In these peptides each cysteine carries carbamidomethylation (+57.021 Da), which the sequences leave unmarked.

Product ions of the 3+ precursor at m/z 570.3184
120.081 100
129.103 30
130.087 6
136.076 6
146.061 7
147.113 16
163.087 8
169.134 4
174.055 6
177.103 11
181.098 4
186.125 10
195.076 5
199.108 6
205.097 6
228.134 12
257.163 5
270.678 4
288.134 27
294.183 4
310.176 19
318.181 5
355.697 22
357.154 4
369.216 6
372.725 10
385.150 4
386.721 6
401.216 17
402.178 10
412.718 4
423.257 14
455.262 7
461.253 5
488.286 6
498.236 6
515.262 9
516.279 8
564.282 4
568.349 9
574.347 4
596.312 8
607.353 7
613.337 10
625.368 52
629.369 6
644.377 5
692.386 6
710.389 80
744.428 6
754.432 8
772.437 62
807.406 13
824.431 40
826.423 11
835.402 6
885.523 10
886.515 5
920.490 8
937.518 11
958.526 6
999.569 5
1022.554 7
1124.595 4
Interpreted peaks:
m/z 147.113: y1
m/z 310.176: y2
m/z 423.257: y3
m/z 613.337: y4
m/z 710.389: y5
m/z 355.697: y5++
m/z 824.431: y6
m/z 412.718: y6++
m/z 937.518: y7
m/z 257.163: b3
m/z 455.262: b5
m/z 228.134: b5++
m/z 568.349: b6
m/z 625.368: b7
m/z 772.437: b8
m/z 386.721: b8++
m/z 885.523: b9
m/z 999.569: b10
m/z 129.103: y1-H2O
m/z 130.087: y1-NH3
m/z 596.312: y4-NH3
m/z 807.406: y6-NH3
m/z 920.490: y7-NH3
m/z 120.081: b3-H2O++
m/z 607.353: b7-H2O
m/z 754.432: b8-H2O
m/z 177.103: GF-CO internal
m/z 181.098: PT-H2O internal
m/z 186.125: GK internal
m/z 199.108: PT internal
m/z 205.097: GF internal
m/z 288.134: PW(kyn) internal
m/z 318.181: LGF internal
m/z 369.216: PTLG internal
m/z 401.216: PW(kyn)L internal
m/z 402.178: NPW(kyn) internal
m/z 515.262: LNPW(kyn) internal
m/z 516.279: PTLGF internal
m/z 564.282: PW(kyn)LY internal
m/z 629.369: PTLGFL internal
m/z 136.076: imm Y
Possible sequences:
#1 AGKPTLGFLNPW(kyn)LYK - 90%
Modified residues: oxidation to kynurenine on W12
Molecular formula: C83H125N19O20
Theoretical neutral mass: 1707.9348 Da
Mass error: -0.9 ppm
Intensity explained: 84%
From protein: tripeptidyl-peptidase II (AO090011000235, Q2U0Z5)
Protein positions: 521-535
Residues the ladder does not order: A1-K3, P4-T5

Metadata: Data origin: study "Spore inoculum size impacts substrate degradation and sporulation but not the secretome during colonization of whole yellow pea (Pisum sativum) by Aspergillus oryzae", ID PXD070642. The study's record names Lathyrus oleraceus and Aspergillus oryzae RIB40. Recorded for this sample: material: aqueous extract of colonized pea; time: 7 days; medium: whole yellow pea (solid-state fermentation). The proteins underwent trypsin digestion. Data acquired on Orbitrap Exploris 480.